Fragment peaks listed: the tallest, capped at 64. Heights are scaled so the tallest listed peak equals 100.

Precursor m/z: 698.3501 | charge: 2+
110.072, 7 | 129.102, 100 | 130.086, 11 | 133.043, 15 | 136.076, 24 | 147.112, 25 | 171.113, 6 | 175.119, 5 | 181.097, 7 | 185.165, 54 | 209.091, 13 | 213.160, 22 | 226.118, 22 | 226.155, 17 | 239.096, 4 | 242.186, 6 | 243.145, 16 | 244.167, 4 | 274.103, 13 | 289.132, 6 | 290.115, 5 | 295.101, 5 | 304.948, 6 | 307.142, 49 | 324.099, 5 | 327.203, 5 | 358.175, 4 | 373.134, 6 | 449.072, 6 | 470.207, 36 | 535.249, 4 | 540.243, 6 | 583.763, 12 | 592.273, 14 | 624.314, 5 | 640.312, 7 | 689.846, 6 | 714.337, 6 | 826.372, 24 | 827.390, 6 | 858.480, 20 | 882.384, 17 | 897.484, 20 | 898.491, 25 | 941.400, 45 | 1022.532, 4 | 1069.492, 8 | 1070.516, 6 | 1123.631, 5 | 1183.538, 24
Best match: LVNKDGEAVYC(cam)K, probability 0.99
Mods: carbamidomethylation on C11 | Elemental formula: C60H98N16O20S | Calculated mass: 1394.6864 Da | Matched intensity: 68% | Precursor neutral mass: 1394.686 Da | Stretches of unproven order: L1-V2, G6-E7, A8-V9
Assigned peaks:
147.11 → y1
307.14 → y2
470.21 → y3
640.31 → y5
826.37 → y7
941.40 → y8
1069.49 → y9
535.25 → y9(2+)
1183.54 → y10
592.27 → y10(2+)
213.16 → b2
327.20 → b3
129.10 → y1-H2O
130.09 → y1-NH3
289.13 → y2-H2O
290.12 → y2-NH3
583.76 → y10-NH3(2+)
185.17 → a2
171.11 → internal AV
243.15 → internal NK
324.10 → internal YC(cam)
373.13 → internal DGEA
133.04 → imm(C(cam))
136.08 → imm(Y)

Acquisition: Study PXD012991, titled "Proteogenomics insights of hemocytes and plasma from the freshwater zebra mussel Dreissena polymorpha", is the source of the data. Organism(s): Dreissena polymorpha. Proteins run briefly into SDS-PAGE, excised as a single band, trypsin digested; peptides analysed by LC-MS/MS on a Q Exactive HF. The digesting enzyme was trypsin.